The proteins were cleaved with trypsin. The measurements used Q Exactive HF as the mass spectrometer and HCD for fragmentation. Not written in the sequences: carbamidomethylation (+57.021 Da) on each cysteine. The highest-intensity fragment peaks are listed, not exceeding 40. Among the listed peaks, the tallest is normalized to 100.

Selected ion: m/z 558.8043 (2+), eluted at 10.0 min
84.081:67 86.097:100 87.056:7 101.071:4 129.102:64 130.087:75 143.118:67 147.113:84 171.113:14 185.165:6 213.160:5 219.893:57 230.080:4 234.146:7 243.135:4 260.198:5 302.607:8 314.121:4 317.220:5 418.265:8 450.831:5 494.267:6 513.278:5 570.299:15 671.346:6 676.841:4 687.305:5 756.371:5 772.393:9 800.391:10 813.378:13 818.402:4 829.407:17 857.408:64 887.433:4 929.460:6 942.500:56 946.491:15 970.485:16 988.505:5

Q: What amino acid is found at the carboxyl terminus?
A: Residue: lysine (K).

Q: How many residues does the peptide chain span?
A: It has 10 residues.

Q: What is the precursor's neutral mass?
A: Applying (m/z − 1.00728) × 2 yields 1115.594 Da.

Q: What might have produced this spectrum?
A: GLNERETGIK
Match confidence: 99%

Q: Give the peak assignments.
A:
| m/z | ion |
|---|---|
| 147.11 | y1 |
| 260.20 | y2 |
| 317.22 | y3 |
| 418.27 | y4 |
| 946.49 | y8 |
| 171.11 | b2 |
| 570.30 | b5 |
| 800.39 | b7 |
| 857.41 | b8 |
| 970.49 | b9 |
| 129.10 | y1-18 |
| 130.09 | y1-17 |
| 929.46 | y8-17 |
| 143.12 | a2 |
| 772.39 | a7 |
| 942.50 | a9 |
| 513.28 | internal LNER |
| 84.08 | imm K-17 |
| 86.10 | imm L/I |
| 87.06 | imm N |

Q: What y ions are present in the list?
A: y1, y2, y3, y4 and y8.